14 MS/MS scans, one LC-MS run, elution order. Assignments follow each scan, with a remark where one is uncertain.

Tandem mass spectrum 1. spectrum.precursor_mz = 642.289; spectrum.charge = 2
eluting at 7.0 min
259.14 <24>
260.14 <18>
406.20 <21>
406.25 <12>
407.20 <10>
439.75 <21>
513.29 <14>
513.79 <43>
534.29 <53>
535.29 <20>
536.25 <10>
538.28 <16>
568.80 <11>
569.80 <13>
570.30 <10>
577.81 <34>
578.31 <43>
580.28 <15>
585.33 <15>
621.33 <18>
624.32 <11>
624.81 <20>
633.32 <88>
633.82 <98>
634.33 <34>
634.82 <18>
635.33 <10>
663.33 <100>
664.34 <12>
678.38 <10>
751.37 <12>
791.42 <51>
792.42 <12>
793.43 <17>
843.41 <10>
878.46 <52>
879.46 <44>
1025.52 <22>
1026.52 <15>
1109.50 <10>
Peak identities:
* 534.29 = y4
* 663.33 = y5 +E
* 791.42 = y6 +K
* 878.46 = y7 +S
* 439.75 = y7^2
* 1025.52 = y8 +F
* 513.29 = y8^2
* 577.81 = y9^2 +E
* 259.14 = b2 +EE
* 406.20 = b3 +F
* 621.33 = b5 +SK
* 1109.50 = b9
* 568.80 = y9-H2O^2
* 633.32 = precursor-H2O^2
* 535.29 = y4+i
* 664.34 = y5+i
* 792.42 = y6+i
* 1026.52 = y8+i
Best match: EEFSKEETER
Chance of being right: 99%
Species: Saccharomyces cerevisiae; Precursor neutral mass: 1282.563 Da; Peptide ends: one end was not made by the enzyme

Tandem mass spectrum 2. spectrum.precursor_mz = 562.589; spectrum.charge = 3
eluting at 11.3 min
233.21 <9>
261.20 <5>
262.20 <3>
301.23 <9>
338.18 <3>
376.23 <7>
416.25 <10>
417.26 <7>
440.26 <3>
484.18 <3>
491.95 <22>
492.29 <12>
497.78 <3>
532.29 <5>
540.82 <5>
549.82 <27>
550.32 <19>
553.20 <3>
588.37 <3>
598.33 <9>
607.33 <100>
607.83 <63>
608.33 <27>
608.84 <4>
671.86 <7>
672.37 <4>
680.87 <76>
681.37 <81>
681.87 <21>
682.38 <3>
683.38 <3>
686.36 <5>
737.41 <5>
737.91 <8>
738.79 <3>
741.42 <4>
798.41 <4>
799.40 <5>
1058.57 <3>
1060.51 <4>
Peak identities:
* 492.29 = y8^2
* 549.82 = y9^2 +D
* 607.33 = y10^2 +D
* 588.37 = y5-NH3
* 598.33 = b10^2 or y10-H2O^2
Best match: EEVNDDYSKDTIEK with an M+1 precursor
Chance of being right: 75%
Not ruled out: another sequence or form 25%
Precursor neutral mass: 1684.745 Da (M+1 peak)

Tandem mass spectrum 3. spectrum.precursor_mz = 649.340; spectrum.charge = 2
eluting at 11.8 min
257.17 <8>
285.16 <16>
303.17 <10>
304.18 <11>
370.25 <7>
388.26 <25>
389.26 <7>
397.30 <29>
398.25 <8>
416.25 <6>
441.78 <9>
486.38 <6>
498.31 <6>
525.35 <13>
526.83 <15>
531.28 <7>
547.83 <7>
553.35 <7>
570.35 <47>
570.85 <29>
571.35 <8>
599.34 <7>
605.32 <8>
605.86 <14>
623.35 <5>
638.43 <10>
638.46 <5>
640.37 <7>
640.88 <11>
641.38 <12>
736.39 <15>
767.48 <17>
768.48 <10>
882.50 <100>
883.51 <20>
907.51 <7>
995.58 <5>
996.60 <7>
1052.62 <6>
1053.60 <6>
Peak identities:
* 397.30 = y3 +LHK
* 525.35 = y4 +Q
* 638.43 = y5 +L
* 767.48 = y6 +E
* 882.50 = y7 +N[Deamidated]
* 441.78 = y7^2
* 995.58 = y8 +I
* 498.31 = y8^2
* 1052.62 = y9 +G
* 526.83 = y9^2
* 570.35 = y10^2 +S
* 605.86 = y11^2 +A
* 303.17 = b4
* 416.25 = b5 +I
* 531.28 = b6 +N[Deamidated]
* 285.16 = b4-H2O
* 996.60 = b10-H2O
* 388.26 = a5
* 640.37 = precursor-H2O^2
* 768.48 = y6+i
* 883.51 = y7+i
Best match: SASGIN[Deamidated]ELQLHK
Chance of being right: 99%
Species: Saccharomyces cerevisiae; Precursor neutral mass: 1296.665 Da

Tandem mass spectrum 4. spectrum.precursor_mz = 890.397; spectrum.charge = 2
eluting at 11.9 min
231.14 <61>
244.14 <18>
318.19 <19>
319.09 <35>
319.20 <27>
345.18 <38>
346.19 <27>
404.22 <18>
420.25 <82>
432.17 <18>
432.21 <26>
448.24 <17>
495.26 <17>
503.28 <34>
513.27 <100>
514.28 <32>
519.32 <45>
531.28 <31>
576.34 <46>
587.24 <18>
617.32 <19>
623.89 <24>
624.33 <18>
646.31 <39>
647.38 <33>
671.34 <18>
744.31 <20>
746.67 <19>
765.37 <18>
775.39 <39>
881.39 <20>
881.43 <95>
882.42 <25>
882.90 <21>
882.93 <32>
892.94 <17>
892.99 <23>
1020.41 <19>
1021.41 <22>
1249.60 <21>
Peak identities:
* 319.09 = y3 +DGK
* 420.25 = y4 +T
* 519.32 = y5 +V
* 576.34 = y6 +G
* 647.38 = y7 +A
* 1249.60 = y13
* 775.39 = y16^2 +NSV
* 231.14 = b2 +TE
* 345.18 = b3 +N
* 432.21 = b4 +S
* 531.28 = b5 +V
* 646.31 = b6 +D
* 1020.41 = b10
* 513.27 = b5-H2O
* 744.31 = b7-NH3
* 404.22 = a4
* 503.28 = a5
* 881.43 = precursor-H2O^2
* 514.28 = b5-H2O+i
Best match: TENSVDN[Deamidated]GSDLAGVTDGK
Chance of being right: 75%
Not ruled out: another sequence or form 25%
Precursor neutral mass: 1778.779 Da

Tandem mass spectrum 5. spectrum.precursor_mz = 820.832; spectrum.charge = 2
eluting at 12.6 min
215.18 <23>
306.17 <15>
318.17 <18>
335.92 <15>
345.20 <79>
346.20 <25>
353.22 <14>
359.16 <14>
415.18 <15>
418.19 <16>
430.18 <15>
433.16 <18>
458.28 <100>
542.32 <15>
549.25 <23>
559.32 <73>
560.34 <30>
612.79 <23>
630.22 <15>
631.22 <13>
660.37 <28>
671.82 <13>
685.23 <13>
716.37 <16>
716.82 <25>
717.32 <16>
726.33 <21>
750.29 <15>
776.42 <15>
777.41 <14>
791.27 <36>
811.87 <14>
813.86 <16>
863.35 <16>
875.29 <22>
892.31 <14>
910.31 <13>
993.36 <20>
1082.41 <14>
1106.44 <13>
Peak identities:
* 306.17 = y3 +DAT
* 549.25 = y5 +DQ
* 1082.41 = y10
* 345.20 = b3 +NVM
* 458.28 = b4 +I
* 559.32 = b5 +T
* 660.37 = b6 +T
* 542.32 = b5-NH3
* 430.18 = a4
* 811.87 = precursor-H2O^2
* 560.34 = b5+i
Best match: NVMITTDDDSDQDAT
Chance of being right: 80%
Not ruled out: another sequence or form 20%
Precursor neutral mass: 1639.649 Da

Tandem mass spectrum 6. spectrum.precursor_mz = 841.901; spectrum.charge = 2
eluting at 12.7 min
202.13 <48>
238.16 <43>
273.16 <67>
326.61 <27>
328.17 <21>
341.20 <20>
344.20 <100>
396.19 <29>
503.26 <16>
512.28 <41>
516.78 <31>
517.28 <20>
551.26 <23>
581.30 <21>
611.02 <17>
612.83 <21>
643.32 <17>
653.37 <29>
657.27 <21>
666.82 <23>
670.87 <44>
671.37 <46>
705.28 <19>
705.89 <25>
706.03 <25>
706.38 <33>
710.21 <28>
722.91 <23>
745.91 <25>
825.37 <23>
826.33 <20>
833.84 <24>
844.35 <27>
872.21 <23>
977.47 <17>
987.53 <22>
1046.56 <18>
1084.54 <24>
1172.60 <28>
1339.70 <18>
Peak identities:
* 987.53 = y9
* 1084.54 = y10 +P
* 1339.70 = y13 +PAS
* 706.03 = y14^2 +A
* 202.13 = b2 +NS
* 273.16 = b3 +A
* 344.20 = b4 +A
* 512.28 = b6 +PA
* 745.91 = b15^2
* 612.83 = y12-H2O^2
* 581.30 = b7-H2O
Best match: NSAAPASPLSNEHITSS
Chance of being right: 90%
Species: Saccharomyces cerevisiae; Precursor neutral mass: 1681.787 Da; Peptide ends: one end was not made by the enzyme

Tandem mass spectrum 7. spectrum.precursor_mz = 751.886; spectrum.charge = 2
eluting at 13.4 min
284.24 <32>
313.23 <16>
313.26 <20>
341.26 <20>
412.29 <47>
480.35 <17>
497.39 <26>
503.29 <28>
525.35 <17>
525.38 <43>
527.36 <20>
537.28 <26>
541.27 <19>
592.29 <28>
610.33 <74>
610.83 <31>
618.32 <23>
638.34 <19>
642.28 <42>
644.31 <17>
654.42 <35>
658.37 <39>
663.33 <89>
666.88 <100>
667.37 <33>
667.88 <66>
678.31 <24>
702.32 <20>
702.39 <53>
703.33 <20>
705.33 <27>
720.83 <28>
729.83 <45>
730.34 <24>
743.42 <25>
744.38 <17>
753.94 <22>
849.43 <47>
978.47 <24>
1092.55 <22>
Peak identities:
* 592.29 = y5
* 663.33 = y6 +A
* 849.43 = y7 +K[Carboxymethyl]
* 978.47 = y8 +E
* 610.33 = y11^2 +GAL
* 666.88 = y12^2 +L
* 702.39 = y13^2 +A
* 284.24 = b3 +VAL
* 341.26 = b4 +G
* 412.29 = b5 +A
* 525.38 = b6 +L
* 654.42 = b7 +E
* 537.28 = y9-H2O^2
* 313.26 = a4
* 497.39 = a6
Best match: VALGALEK[Carboxymethyl]ASNEDK
Chance of being right: 75%
Not ruled out: another sequence or form 25%
Precursor neutral mass: 1501.757 Da

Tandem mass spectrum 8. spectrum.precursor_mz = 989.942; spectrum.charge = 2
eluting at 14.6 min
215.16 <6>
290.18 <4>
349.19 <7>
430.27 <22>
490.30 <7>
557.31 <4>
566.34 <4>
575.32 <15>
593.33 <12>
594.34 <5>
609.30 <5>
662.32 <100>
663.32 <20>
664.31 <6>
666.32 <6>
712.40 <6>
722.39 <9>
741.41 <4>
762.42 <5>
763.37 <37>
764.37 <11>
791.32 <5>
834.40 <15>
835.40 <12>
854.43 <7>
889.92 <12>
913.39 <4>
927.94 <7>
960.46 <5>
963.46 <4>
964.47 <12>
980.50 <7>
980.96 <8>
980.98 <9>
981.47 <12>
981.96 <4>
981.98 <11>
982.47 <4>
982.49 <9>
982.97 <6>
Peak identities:
* 662.32 = y5
* 763.37 = y6 +T
* 834.40 = y7 +A
* 889.92 = y14^2
* 430.27 = b4
* 593.33 = b5 +Y
* 854.43 = b7 +FN
* 575.32 = b5-H2O
* 722.39 = b6-H2O
* 712.40 = a6
* 980.98 = precursor-H2O^2
* 594.34 = b5+i
* 663.32 = y5+i
* 764.37 = y6+i
Best match: ISQTYFNYQATPEC[Carbamidomethyl]Q[Deamidated]K
Chance of being right: 80%
Not ruled out: another sequence or form 20%
Precursor neutral mass: 1977.869 Da

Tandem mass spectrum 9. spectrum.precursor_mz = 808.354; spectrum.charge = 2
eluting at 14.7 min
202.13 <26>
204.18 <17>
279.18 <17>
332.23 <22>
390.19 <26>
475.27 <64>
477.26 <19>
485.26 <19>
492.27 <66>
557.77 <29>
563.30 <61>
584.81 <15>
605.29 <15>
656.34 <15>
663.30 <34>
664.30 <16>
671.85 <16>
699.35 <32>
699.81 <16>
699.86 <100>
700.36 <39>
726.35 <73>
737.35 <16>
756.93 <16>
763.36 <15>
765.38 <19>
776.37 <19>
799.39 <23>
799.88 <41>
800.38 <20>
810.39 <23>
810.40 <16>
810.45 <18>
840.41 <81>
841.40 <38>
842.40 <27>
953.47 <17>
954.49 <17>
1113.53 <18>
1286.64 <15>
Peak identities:
* 204.18 = y2 +GK
* 332.23 = y3 +Q
* 492.27 = y4 +C[Carbamidomethyl]
* 563.30 = y5 +A
* 726.35 = y6 +Y
* 840.41 = y7 +N
* 953.47 = y8 +L
* 477.26 = y8^2
* 1113.53 = y9 +C[Carbamidomethyl]
* 699.35 = y13^2
* 390.19 = b5
* 663.30 = b7 +IC[Carbamidomethyl]
* 776.37 = b8 +L
* 202.13 = b2-NH3
* 485.26 = b6-H2O
* 475.27 = a6 or y4-NH3
* 799.39 = precursor-H2O^2
* 664.30 = b7+i
* 841.40 = y7+i
Best match: SMGGGIC[Carbamidomethyl]LNYAC[Carbamidomethyl]QGK
Chance of being right: 99%
Species: Saccharomyces cerevisiae; Precursor neutral mass: 1614.693 Da; Peptide ends: one end was not made by the enzyme

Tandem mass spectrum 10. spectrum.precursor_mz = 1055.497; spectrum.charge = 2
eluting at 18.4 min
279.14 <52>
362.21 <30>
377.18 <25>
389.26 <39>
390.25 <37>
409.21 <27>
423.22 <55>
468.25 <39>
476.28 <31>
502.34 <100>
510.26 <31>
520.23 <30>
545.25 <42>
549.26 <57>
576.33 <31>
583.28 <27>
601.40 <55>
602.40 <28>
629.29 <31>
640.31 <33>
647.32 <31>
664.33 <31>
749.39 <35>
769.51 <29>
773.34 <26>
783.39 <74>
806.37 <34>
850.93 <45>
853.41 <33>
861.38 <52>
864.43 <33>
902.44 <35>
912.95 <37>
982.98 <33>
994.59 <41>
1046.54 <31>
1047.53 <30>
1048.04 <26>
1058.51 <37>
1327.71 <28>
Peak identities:
* 389.26 = y4
* 502.34 = y5 +L
* 601.40 = y6 +V
* 1327.71 = y12
* 409.21 = b4
* 583.28 = b6 +SS
* 783.39 = b8 +VT
* 664.33 = b7-H2O or y12^2
* 1046.54 = precursor-H2O^2
* 602.40 = y6+i
Best match: GSYTSSVTGYDDYIVLANGK
Chance of being right: 85%
Not ruled out: another sequence or form 15%
Species: Saccharomyces cerevisiae; Precursor neutral mass: 2108.979 Da; Peptide ends: one end was not made by the enzyme

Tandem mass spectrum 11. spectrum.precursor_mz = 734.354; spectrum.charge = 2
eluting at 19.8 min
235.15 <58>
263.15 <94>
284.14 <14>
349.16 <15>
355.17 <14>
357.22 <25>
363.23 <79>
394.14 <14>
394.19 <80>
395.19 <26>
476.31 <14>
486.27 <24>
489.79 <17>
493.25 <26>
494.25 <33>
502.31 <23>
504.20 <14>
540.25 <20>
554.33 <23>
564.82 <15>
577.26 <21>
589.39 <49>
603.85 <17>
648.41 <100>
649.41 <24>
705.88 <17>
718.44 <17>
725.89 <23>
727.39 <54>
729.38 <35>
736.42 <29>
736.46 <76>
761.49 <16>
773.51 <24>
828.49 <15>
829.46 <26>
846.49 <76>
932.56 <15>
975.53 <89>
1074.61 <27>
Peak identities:
* 363.23 = y3 +N[Deamidated]TK
* 476.31 = y4 +L
* 589.39 = y5 +L
* 718.44 = y6 +E
* 846.49 = y7 +Q
* 975.53 = y8 +E
* 1074.61 = y9 +V
* 263.15 = b2 +DF
* 394.19 = b3 +M
* 493.25 = b4 +V
* 828.49 = y7-H2O
* 829.46 = y7-NH3
* 235.15 = a2
* 395.19 = b3+i
Best match: DFMVEQELLN[Deamidated]TK
Chance of being right: 95%
Species: Saccharomyces cerevisiae; Precursor neutral mass: 1466.693 Da

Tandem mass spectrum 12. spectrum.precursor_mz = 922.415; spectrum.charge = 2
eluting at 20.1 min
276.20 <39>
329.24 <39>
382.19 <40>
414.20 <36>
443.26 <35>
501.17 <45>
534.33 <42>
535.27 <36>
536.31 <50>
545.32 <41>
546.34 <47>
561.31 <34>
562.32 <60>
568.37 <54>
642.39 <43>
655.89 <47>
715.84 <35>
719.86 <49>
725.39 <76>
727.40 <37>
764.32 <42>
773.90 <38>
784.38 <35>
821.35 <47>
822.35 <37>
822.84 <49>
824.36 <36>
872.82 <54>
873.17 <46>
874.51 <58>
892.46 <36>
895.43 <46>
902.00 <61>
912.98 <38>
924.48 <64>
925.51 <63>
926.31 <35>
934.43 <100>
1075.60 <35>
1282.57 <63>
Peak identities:
* 276.20 = y2 +EK
* 534.33 = y4 +EE
* 764.32 = y6 +DD
* 821.35 = y7 +G
* 934.43 = y8 +I
* 1282.57 = y11 +YNA
* 562.32 = b5
* 725.39 = b6 +Y
* 892.46 = b8-H2O
Best match: SIVDFYNAIGDDEEEK
Chance of being right: 99%
Species: Saccharomyces cerevisiae; Precursor neutral mass: 1842.815 Da; Peptide ends: one end was not made by the enzyme

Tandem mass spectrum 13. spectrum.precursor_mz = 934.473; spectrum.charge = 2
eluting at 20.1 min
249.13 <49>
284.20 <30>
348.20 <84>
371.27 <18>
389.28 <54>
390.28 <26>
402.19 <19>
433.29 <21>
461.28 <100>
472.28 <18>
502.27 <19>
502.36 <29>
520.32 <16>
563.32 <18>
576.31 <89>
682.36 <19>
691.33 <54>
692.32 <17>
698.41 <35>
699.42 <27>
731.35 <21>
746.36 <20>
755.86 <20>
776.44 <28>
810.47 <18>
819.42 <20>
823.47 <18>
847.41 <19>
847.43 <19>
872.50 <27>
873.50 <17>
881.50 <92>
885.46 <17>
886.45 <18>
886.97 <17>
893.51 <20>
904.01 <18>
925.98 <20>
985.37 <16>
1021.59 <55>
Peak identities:
* 389.28 = y3 +EIK
* 502.36 = y4 +I
* 1021.59 = y8
* 810.47 = y14^2
* 249.13 = b2 +TM[Oxidation]
* 348.20 = b3 +V
* 461.28 = b4 +L
* 576.31 = b5 +D
* 691.33 = b6 +D
* 847.41 = b8 +GV
* 371.27 = y3-H2O
* 433.29 = a4
* 819.42 = a8
* 692.32 = b6+i
Best match: TM[Oxidation]VLDDGVEINYIEIK
Chance of being right: 99%
Species: Saccharomyces cerevisiae; Precursor neutral mass: 1866.931 Da

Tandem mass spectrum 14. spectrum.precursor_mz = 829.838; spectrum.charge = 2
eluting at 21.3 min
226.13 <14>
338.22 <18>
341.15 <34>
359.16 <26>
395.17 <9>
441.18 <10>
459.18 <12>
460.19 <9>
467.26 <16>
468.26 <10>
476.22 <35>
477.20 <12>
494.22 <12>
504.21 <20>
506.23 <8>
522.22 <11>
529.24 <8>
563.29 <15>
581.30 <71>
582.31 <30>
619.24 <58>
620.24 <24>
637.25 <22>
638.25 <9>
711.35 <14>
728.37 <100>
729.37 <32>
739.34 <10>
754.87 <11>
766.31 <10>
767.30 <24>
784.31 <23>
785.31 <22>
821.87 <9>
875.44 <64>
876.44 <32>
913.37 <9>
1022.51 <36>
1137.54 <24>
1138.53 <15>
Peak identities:
* 338.22 = y2 +YR
* 467.26 = y3 +E
* 581.30 = y4 +N
* 728.37 = y5 +F
* 875.44 = y6 +F
* 1022.51 = y7 +F
* 1137.54 = y8 +D
* 359.16 = b3 +END
* 522.22 = b4 +Y
* 637.25 = b5 +D
* 784.31 = b6 +F
* 563.29 = y4-H2O
* 711.35 = y5-NH3
* 226.13 = b2-H2O
* 341.15 = b3-H2O
* 504.21 = b4-H2O
* 619.24 = b5-H2O
* 766.31 = b6-H2O
* 767.30 = b6-NH3
* 913.37 = b7-H2O
* 494.22 = a4
* 582.31 = y4+i
* 638.25 = b5+i
* 729.37 = y5+i
* 876.44 = y6+i
* 1138.53 = y8+i
Best match: ENDYDFFFNEYR
Chance of being right: 99%
Species: Saccharomyces cerevisiae; Precursor neutral mass: 1657.661 Da; Peptide ends: one end was not made by the enzyme

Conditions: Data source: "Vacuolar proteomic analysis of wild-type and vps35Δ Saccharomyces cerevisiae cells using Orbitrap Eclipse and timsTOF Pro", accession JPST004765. Material from Saccharomyces cerevisiae was analysed. Label-free proteomics of vacuoles isolated from wild-type and vps35Δ (retromer-deficient) Saccharomyces cerevisiae BY4741 cells harvested at stationary phase. The aim is to identify retromer cargoes that accumulate on vacuoles when retromer fails and that promote vacuolar membrane curvature linked to lipid droplet degradation. Vacuoles isolated from stationary-phase yeast cells; label-free LC-MS/MS acquired on Orbitrap Eclipse and timsTOF Pro for cross-validation. Recorded for this sample: strain: BY4741; material: isolated vacuoles; genotype: vps35 deletion; time: stationary phase. Enzyme: trypsin. Fragment tolerance: 0.5 m/z.